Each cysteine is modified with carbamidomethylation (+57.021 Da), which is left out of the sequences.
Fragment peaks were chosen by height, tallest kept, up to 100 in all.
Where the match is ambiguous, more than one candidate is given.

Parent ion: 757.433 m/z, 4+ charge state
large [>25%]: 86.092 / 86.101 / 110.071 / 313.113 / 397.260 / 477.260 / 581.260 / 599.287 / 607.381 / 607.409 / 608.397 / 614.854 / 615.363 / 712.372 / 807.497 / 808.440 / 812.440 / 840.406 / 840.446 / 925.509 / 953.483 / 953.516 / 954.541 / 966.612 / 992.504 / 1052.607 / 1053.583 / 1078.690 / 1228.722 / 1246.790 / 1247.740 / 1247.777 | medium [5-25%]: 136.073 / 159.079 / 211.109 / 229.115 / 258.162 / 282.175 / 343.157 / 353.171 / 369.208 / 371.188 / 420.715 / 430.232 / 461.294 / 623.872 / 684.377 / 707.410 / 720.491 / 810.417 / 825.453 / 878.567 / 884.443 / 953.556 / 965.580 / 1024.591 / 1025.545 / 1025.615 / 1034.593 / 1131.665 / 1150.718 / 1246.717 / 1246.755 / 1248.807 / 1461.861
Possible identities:
1. EREPSLQLVLTALDGGTPALSASLPIHIK (90%)
Theoretical neutral mass: 3025.6812 Da
Matched intensity: 39%
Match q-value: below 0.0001
Protein's organism: Homo sapiens
Observed mass: 3025.703 Da
Fragment matches: 840.446: b16++, 840.406: b7, 925.509: a8, 397.260: y3, 615.363: y12-NH3++, 953.516: b8, 807.497: y7, 477.260: b8++, 581.260: b5-H2O, 599.287: b5, 607.381: y5, 1228.722: y12-H2O, 110.071: imm H, 712.372: b6, 1246.755: y12, 965.580: y9, 1461.861: y15, 623.872: y12++, 420.715: b7++

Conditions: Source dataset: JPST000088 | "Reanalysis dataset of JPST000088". The material is from Homo sapiens. The sample was digested using trypsin. The peptides were measured on TripleTOF 5600.